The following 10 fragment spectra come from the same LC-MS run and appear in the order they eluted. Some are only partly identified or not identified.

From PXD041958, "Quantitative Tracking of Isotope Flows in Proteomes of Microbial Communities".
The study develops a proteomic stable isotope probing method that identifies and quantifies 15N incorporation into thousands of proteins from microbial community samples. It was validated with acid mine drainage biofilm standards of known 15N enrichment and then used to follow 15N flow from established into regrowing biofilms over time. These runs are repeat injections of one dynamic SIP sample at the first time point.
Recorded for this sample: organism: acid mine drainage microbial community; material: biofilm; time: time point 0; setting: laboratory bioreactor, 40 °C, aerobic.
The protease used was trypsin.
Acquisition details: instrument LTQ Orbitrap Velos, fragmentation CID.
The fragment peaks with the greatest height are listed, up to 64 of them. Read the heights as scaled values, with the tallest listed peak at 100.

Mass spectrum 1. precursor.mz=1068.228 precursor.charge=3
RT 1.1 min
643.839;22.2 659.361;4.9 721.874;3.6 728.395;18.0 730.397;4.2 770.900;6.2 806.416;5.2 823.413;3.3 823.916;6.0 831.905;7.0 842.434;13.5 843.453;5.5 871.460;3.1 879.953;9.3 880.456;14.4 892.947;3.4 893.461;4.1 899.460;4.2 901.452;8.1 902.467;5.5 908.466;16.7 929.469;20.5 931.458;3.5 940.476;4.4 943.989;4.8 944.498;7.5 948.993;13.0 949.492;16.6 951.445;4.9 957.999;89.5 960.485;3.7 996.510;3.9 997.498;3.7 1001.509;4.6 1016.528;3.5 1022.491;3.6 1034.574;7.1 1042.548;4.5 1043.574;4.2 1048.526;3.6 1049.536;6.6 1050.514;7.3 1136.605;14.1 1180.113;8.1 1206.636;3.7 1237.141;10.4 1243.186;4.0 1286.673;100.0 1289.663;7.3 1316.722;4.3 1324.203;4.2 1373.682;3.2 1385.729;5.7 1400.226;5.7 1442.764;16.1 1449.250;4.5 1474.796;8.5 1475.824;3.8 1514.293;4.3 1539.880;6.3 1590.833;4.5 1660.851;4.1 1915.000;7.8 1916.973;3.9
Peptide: ESGNRVIESGLADLVAFGVPFISNPDLVER selected as M+2 (fairly high, 90%)
Chemical formula: C142H226N38O46; Bonds covered: 11 of 29; Observed mass: 3201.662 Da (M+2 peak); Residues whose order the peaks leave open: E1-L14, P20-F21, P25-V28, E29-R30
Assigned peaks: 1286.673 = y11 | 957.999 = b19++ | 643.839 = y11++ | 929.469 = y8 | 728.395 = y6 | 908.466 = b18++ | 949.492 = b19-NH3++ | 1442.764 = y13 | 880.456 = y16++ | 1136.605 = b22++ | 842.434 = y7 | 948.993 = b19-H2O++ | 1237.141 = b24++ | 879.953 = b17++ | 1180.113 = b23++ | 1915.000 = b19 | 770.900 = b15++ | 1385.729 = y12 | 806.416 = b16++ | 1042.548 = y9 | 1449.250 = b28++ | 899.460 = b18-H2O++ | 1660.851 = y15 | 721.874 = y13++ | 871.460 = y16-H2O++

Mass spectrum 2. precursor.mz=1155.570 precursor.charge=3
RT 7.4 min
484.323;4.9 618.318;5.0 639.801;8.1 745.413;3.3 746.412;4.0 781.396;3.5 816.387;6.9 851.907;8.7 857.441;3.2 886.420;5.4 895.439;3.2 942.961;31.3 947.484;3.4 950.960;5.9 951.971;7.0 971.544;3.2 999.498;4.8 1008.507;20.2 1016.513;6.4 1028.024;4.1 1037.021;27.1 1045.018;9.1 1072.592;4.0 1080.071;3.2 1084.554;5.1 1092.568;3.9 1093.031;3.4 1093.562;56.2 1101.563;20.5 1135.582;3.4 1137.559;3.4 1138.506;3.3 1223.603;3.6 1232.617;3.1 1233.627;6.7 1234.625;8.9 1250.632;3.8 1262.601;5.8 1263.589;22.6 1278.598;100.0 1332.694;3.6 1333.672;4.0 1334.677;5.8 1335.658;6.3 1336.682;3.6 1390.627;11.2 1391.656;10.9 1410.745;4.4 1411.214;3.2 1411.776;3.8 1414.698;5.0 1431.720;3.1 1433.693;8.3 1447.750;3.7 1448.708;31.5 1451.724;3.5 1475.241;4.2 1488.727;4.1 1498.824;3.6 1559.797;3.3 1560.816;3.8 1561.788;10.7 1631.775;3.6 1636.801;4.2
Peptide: EVGGTDLATNMAMVGAIASILGIPSM(+15.99)ESLEQSVR selected as M+1 (low, 60%)
Observed mass: 3463.688 Da (M+1 peak)
Assigned peaks: 1278.598 = y11 | 1448.708 = y13 | 1390.627 = b14 | 1561.788 = y14 | 639.801 = y11++ | 618.318 = y5 | 1631.775 = b17 | 781.396 = y14++ | 947.484 = y8

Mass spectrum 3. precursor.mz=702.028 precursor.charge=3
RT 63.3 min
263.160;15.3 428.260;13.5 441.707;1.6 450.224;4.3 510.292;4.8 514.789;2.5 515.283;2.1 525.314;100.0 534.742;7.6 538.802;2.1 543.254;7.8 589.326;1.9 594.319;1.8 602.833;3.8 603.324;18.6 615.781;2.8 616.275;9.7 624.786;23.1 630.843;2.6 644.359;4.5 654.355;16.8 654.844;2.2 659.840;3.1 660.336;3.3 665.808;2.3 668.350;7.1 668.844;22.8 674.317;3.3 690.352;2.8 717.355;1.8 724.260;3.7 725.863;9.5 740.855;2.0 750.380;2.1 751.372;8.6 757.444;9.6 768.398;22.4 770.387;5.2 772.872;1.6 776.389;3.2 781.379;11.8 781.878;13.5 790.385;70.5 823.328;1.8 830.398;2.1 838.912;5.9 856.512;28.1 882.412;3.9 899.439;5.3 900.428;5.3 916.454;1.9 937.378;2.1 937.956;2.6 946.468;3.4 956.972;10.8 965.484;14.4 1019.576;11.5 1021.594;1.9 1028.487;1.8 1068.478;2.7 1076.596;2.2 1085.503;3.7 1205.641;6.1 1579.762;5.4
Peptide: VIDKTSLVYGQ(+0.98)MNEPPGVR (high, 99%)
Chemical formula: C92H150N24O30S; Bonds covered: 12 of 18; Observed mass: 2103.062 Da; Residues whose order the peaks leave open: V1-I2, D3-S6, P16-V18
Assigned peaks: 525.314 = y5 | 790.385 = b14++ | 856.512 = b8 | 624.786 = y11++ | 668.844 = b12++ | 768.398 = y7 | 603.324 = b11++ | 654.355 = y6 | 263.160 = y5++ | 965.484 = b18++ | 428.260 = y4 | 781.878 = b14-NH3++ | 781.379 = b14-H2O++ | 1019.576 = b9 | 956.972 = b18-NH3++ | 616.275 = y11-NH3++ | 757.444 = b7 | 725.863 = b13++ | 751.372 = y7-NH3 | 543.254 = y10++ | 534.742 = y10-NH3++ | 1205.641 = b11 | 838.912 = b15++ | 1579.762 = b14 | 899.439 = y8 | 510.292 = b9++ | 644.359 = b6 | 450.224 = y8++ | 882.412 = y8-NH3 | 1085.503 = y10 | 946.468 = y17++ | 674.317 = y12++ | 660.336 = b12-NH3++ | 659.840 = b12-H2O++ | 615.781 = y11-H2O++ | 1068.478 = y10-NH3 | 937.956 = y17-NH3++ | 665.808 = y12-NH3++ | 1076.596 = b10 | 538.802 = b10++ | 830.398 = b15-NH3++ | 594.319 = b11-H2O++ | 717.355 = b13-NH3++ | 1028.487 = y9 | 441.707 = y8-NH3++

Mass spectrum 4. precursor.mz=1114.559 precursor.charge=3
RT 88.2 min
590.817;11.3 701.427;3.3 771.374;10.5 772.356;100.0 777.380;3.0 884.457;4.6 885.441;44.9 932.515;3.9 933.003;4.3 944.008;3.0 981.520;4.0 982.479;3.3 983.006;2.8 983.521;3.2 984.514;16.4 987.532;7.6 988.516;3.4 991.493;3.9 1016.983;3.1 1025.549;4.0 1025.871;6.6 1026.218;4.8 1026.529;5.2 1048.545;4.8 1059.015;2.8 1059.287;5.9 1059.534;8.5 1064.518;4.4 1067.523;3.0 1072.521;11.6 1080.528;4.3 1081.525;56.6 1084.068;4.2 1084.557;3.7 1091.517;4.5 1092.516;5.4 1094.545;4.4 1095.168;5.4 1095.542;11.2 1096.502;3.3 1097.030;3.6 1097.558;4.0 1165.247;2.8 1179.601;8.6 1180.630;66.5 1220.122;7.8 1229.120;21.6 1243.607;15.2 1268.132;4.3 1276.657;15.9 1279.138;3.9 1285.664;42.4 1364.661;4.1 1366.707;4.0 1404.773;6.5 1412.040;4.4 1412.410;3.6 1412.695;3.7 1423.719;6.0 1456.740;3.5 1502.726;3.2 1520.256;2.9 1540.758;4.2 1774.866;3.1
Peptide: GKVIGIDLGTTNSCVSIMEGGEPVVIPNQ(+0.98)EGAR (very low, 35%); or GKVIGIDLGTTNSCVSIMEGGEPVVIPN(+0.98)QEGAR (very low, 25%)
The peaks do not settle the modification site.
Observed mass: 3340.655 Da
Assigned peaks for the leading candidate: 772.356 = y7 | 1180.630 = y11 | 1081.525 = b22++ | 885.441 = y8 | 1285.664 = b26++ | 1229.120 = b25++ | 984.514 = y9 | 1276.657 = b26-H2O++ | 1072.521 = b22-H2O++ | 590.817 = y11++ | 1220.122 = b25-H2O++ | 1423.719 = y14 | 1366.707 = y13 | 1520.256 = b30++

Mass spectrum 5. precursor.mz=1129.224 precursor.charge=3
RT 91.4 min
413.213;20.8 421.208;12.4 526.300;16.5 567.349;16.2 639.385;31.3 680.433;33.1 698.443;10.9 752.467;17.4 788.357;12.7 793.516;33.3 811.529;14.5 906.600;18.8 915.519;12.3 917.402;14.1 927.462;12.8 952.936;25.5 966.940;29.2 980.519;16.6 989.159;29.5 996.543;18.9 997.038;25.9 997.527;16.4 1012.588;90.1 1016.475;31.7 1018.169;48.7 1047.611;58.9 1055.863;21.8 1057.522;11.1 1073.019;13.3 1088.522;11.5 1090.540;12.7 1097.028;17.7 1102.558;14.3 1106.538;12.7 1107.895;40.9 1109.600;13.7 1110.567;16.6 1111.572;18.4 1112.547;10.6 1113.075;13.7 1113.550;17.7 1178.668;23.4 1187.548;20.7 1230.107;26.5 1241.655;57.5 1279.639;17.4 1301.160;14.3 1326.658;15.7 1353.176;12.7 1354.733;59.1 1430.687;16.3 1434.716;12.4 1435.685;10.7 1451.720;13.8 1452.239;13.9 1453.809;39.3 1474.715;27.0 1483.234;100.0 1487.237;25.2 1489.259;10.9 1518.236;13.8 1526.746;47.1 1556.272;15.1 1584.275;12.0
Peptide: GYISPYFVTDQ(+0.98)ERM(+15.99)EVVLDNPYILIHEK (fairly high, 90%)
Chemical formula: C155H233N35O48S; Bonds covered: 17 of 27; Observed mass: 3384.650 Da; Residues whose order the peaks leave open: G1-Y2, T9-E15, D19-N20, H26-K28
Assigned peaks: 1483.234 = y24++ | 1012.588 = y8 | 1354.733 = y11 | 1241.655 = y10 | 1018.169 = y25+++ | 1526.746 = y25++ | 1107.895 = p-CH4SO+++ | 1453.809 = y12 | 1016.475 = b17++ | 639.385 = y5 | 966.940 = b16++ | 1474.715 = y24-NH3++ | 1230.107 = y20++ | 1487.237 = b25++ | 1055.863 = y26+++ | 413.213 = y3 | 1187.548 = b20++ | 1113.550 = y18-NH3++ | 752.467 = y6 | 1279.639 = y21++ | 526.300 = y4 | 1430.687 = b24++ | 917.402 = b15++ | 1518.236 = y25-NH3++ | 1109.600 = y9-NH3 | 1113.075 = y18-H2O++ | 1073.019 = b18++ | 927.462 = b8 | 1353.176 = y22++ | 1434.716 = y23++ | 421.208 = b4 | 915.519 = y7

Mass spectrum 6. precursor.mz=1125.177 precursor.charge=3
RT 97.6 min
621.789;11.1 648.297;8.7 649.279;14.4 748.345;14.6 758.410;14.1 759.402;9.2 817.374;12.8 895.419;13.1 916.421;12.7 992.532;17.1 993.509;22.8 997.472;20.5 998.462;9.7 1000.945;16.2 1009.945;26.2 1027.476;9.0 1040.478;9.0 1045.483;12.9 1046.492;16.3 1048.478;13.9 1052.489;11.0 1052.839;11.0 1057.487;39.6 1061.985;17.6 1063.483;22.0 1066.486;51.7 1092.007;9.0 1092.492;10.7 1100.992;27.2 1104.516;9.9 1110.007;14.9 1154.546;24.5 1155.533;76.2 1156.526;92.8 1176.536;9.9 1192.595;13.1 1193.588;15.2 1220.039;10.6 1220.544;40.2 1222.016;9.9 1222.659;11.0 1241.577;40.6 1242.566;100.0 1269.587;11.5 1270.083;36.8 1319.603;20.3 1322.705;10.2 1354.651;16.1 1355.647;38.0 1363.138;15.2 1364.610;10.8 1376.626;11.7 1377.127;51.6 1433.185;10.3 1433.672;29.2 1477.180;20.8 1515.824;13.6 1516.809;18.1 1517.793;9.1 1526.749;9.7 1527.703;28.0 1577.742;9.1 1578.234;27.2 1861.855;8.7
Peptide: SMTTSLDVVEGMQ(+0.98)FDRGYISPYFVTDQ(+0.98)ER (high, 98%)
Chemical formula: C147H221N35O52S2; Bonds covered: 17 of 28; Observed mass: 3372.509 Da; Residues whose order the peaks leave open: S1-M2, G11-M12, F14-Y18, P21-Y22, T25-R29
Assigned peaks: 1242.566 = y10 | 1156.526 = y9 M+1 | 1155.533 = y9 | 1066.486 = b19++ | 1377.127 = y23++ | 1220.544 = y20++ | 1057.487 = b19-H2O++ | 1355.647 = y11 | 1270.083 = y21++ | 1433.672 = y24++ | 1527.703 = y26++ | 1578.234 = y27++ | 1100.992 = b20-H2O++ | 1009.945 = b18++ | 1063.483 = b10 | 1477.180 = y25++ | 997.472 = y16++ | 1319.603 = y22++ | 1061.985 = y17++ | 1046.492 = b10-H2O M+1 | 1000.945 = b18-H2O++ | 1363.138 = b24++ | 1110.007 = b20++ | 748.345 = y6 | 649.279 = y5 | 895.419 = y7 | 1045.483 = b10-H2O | 817.374 = b8-H2O | 621.789 = y10++ | 1052.489 = y27+++ | 1040.478 = y8-H2O

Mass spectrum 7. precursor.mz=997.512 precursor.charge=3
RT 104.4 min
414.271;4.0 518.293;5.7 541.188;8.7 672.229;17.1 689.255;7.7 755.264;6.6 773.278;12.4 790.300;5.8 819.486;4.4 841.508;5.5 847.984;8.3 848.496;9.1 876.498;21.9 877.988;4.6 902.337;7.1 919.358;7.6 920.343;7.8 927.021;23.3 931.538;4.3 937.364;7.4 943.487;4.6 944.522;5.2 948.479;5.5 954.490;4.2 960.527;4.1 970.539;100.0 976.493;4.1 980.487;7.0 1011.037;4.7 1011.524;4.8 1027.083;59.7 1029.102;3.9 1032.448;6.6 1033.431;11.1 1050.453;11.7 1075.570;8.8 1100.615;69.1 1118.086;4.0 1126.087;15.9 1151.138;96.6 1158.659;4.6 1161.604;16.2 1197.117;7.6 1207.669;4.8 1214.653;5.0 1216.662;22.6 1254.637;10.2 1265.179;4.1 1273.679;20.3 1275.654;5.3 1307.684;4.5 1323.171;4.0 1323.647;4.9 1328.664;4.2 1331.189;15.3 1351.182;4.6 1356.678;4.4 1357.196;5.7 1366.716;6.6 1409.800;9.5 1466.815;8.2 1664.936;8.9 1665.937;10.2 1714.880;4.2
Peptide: AGEADNMTFISTGGGAALELLEGKELPGLK selected as M+1 (high, 99%)
Chemical formula: C130H213N33O45S; Bonds covered: 16 of 29; Observed mass: 2989.514 Da (M+1 peak); Residues whose order the peaks leave open: A1-G2, G15-L21, G23-L26, P27-K30
Assigned peaks: 970.539 = y9 | 1151.138 = y23++ | 1100.615 = y22++ | 1027.083 = y21++ | 927.021 = y19++ | 1216.662 = y24++ | 876.498 = y18++ | 1273.679 = y25++ | 672.229 = b7-NH3 | 1331.189 = y26++ | 773.278 = b8-NH3 | 1050.453 = b10 | 1033.431 = b10-NH3 | 541.188 = b6-NH3 | 847.984 = y17++ | 920.343 = b9-NH3 | 689.255 = b7 | 919.358 = b9-H2O | 937.364 = b9 | 1032.448 = b10-H2O | 1366.716 = y27++ | 790.300 = b8 | 841.508 = y8 | 1207.669 = y24-H2O++ | 819.486 = y16++ | 1356.678 = b28-H2O++ | 954.490 = y28+++ | 1328.664 = b27-NH3++ | 1265.179 = y25-NH3++ | 414.271 = y4

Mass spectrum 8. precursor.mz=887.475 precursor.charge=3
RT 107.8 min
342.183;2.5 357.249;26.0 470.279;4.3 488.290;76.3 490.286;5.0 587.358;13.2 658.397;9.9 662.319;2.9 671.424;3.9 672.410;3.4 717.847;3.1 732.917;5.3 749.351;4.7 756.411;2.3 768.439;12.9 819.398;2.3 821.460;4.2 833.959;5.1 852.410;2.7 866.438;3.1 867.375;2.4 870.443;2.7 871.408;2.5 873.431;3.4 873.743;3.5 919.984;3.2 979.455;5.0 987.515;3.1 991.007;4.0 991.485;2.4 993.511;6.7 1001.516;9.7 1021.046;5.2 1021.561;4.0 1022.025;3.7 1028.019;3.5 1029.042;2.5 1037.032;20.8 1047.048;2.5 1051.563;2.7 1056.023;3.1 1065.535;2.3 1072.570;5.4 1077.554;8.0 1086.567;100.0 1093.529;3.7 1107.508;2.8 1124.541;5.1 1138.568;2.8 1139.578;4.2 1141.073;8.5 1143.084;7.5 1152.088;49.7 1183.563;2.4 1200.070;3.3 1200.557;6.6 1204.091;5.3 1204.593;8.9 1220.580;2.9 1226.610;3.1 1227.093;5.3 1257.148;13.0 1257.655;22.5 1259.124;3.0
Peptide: VVVTEIDPIKGLEAAMDGYAVMPIK selected as M+1 (fairly high, 90%)
Chemical formula: C120H199N27O36S2; Bonds covered: 10 of 24; Observed mass: 2659.403 Da (M+1 peak); Residues whose order the peaks leave open: V1-D7, P8-A14, D17-G18, P23-I24
Assigned peaks: 1086.567 = b21++ | 488.290 = y4 | 1152.088 = b22++ | 357.249 = y3 | 1257.655 = b24++ M+1 | 1037.032 = b20++ | 587.358 = y5 | 1257.148 = b24++ | 768.439 = b15++ | 658.397 = y6 | 1001.516 = b19++ | 1077.554 = b21-H2O++ | 1143.084 = b22-H2O++ | 993.511 = y9 | 732.917 = b14++ | 1124.541 = y10 | 833.959 = b16++ | 470.279 = y4-H2O | 821.460 = y7 | 1028.019 = b20-H2O++ | 919.984 = b18++ | 1107.508 = y10-NH3 | 342.183 = int MPI | 756.411 = b7

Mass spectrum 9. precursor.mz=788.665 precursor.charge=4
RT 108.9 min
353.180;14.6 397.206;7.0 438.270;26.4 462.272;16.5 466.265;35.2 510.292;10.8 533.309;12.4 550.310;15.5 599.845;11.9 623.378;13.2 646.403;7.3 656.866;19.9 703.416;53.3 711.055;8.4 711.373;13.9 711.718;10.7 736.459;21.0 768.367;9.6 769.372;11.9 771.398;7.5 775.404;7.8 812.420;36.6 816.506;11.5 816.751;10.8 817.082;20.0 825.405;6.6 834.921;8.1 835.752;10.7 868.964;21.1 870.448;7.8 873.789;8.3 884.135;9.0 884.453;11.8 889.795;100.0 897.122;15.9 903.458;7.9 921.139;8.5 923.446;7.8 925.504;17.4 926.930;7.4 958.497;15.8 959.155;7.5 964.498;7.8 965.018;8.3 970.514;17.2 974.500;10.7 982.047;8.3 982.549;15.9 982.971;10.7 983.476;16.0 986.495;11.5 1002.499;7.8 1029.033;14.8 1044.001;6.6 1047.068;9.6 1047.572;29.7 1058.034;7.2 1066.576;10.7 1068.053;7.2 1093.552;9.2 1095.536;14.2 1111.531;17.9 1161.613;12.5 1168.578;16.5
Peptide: EIAGIPVSQVAIGSCTN(+0.98)SSYKDLLGIAAIMK selected as M+1 (low, 45%); or EIAGIPVSQ(+0.98)VAIGSCTNSSYKDLLGIAAIMK selected as M+1 (low, 40%)
Observed mass: 3150.631 Da (M+1 peak)
Assigned peaks for the leading candidate: 889.795 = y26+++ | 703.416 = y7 | 466.265 = b5-H2O | 1047.572 = b11-H2O | 1111.531 = b22++ | 462.272 = y4 | 958.497 = y18++ | 353.180 = b4-H2O | 533.309 = y5 | 816.506 = y8 | 646.403 = y6

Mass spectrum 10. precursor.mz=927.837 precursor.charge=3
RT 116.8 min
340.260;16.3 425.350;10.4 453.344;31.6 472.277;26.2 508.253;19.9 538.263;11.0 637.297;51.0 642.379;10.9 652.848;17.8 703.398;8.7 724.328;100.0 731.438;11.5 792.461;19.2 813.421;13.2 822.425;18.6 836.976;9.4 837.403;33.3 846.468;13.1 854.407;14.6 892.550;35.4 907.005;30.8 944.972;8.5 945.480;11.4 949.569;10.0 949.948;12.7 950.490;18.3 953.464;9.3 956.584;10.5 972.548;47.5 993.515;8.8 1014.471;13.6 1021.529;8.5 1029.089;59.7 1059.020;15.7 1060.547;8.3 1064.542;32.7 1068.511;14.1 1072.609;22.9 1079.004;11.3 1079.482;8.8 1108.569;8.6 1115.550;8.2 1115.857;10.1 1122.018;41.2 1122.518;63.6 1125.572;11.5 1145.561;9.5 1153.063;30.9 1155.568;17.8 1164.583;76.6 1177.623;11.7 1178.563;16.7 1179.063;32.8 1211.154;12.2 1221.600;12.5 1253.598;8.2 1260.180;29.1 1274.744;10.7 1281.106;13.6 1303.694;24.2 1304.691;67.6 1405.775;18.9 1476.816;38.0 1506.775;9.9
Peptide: ILLLPGDGIGPEVMAPVSALLSEM(+15.99)VSR selected as M+1 (high, 99%)
Chemical formula: C123H210N30O38S2; Bonds covered: 14 of 26; Observed mass: 2780.489 Da (M+1 peak); Residues whose order the peaks leave open: P5-I9, P11-V13, P16-V17, M24-R27
Assigned peaks: 724.328 = y6 | 1164.583 = y23++ | 1304.691 = y12 | 637.297 = y5 | 1476.816 = b15 | 892.550 = b9 | 837.403 = y7 | 453.344 = b4 | 508.253 = y4 | 1405.775 = b14 | 950.490 = y8 | 652.848 = y12++ | 1155.568 = y23-H2O++ | 340.260 = b3 | 945.480 = y18++ M+1 | 1274.744 = b13 | 425.350 = a4 | 949.569 = b10 | 1506.775 = y14 | 1108.569 = y10 | 944.972 = y18++ | 1021.529 = y9